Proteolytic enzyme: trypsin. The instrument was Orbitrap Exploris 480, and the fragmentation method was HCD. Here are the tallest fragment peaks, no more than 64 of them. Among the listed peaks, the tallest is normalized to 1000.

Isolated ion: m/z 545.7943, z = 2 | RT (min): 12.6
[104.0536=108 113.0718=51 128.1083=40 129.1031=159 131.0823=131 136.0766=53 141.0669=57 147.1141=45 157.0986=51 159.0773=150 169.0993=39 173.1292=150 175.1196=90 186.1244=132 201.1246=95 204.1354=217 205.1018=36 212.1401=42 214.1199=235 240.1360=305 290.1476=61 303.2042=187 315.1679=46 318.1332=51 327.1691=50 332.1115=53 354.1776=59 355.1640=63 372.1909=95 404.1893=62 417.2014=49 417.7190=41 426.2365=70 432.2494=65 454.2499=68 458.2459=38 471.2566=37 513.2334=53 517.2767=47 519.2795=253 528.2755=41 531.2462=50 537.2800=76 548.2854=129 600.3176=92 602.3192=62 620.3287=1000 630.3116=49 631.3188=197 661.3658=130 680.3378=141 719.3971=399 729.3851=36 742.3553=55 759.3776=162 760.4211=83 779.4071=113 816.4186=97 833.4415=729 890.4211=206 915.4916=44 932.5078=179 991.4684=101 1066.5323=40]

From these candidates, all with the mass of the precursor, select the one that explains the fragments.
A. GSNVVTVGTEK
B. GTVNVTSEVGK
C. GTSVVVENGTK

Candidate B, GTVNVTSEVGK. Matched ions (b and y): 2 for A, 12 for B and 4 for C.

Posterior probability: 99%
Peak labels: y1-H2O at 129.1031; a2 at 131.0823; b2-H2O at 141.0669; y1 at 147.1141; VG internal at 157.0986; b2 at 159.0773; y2-H2O at 186.1244; y2 at 204.1354; VN internal at 214.1199; b3-H2O at 240.1360; y3 at 303.2042; TVN internal at 315.1679; TSE internal at 318.1332; b4-H2O at 354.1776; b4-NH3 at 355.1640; b4 at 372.1909; VTSE internal at 417.2014; y4 at 432.2494; y9-NH3^2 at 458.2459; b5 at 471.2566; y5 at 519.2795; p-NH3^2 at 537.2800; y6-H2O at 602.3192; y6 at 620.3287; y7 at 719.3971; y8-NH3 at 816.4186; y8 at 833.4415; y9-NH3 at 915.4916; y9 at 932.5078
Further peaks fit a co-eluting peptide: VTMQNLNDR, 2+, precursor 545.77. Ions: y1 at 175.1196; b2 at 201.1246; y2 at 290.1476; y3 at 404.1893; y4 at 517.2767; y5 at 631.3188; y6 at 759.3776; y7 at 890.4211; y8 at 991.4684